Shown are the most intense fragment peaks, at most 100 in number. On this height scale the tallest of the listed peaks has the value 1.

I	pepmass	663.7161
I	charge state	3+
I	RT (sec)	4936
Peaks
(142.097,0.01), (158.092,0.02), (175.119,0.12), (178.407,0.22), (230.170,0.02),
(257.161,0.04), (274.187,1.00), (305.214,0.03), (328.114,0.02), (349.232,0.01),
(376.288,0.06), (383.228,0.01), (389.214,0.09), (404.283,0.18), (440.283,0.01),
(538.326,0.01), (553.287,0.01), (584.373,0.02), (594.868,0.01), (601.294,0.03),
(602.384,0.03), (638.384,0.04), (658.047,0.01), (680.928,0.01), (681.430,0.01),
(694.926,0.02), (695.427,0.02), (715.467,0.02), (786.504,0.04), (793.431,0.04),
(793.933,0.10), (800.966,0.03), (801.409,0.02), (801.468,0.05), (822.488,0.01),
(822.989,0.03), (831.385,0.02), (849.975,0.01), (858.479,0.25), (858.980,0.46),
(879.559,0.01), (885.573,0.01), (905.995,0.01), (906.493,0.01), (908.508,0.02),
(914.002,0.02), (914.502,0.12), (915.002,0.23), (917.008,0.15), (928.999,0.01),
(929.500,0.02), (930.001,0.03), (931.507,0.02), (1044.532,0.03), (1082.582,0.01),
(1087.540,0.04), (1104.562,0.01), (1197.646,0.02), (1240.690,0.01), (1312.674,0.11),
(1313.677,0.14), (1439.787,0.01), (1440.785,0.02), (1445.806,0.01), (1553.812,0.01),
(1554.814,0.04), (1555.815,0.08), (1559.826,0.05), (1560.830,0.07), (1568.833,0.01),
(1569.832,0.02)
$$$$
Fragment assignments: no ion series assigned
Putative peptide: none found
Precursor neutral mass: 1988.126 Da

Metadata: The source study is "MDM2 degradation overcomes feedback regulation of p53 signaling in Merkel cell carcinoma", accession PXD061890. Origin (species): Homo sapiens. The peptides come from proteins digested with trypsin. The measurements used Orbitrap Fusion Lumos as the mass spectrometer and HCD for fragmentation.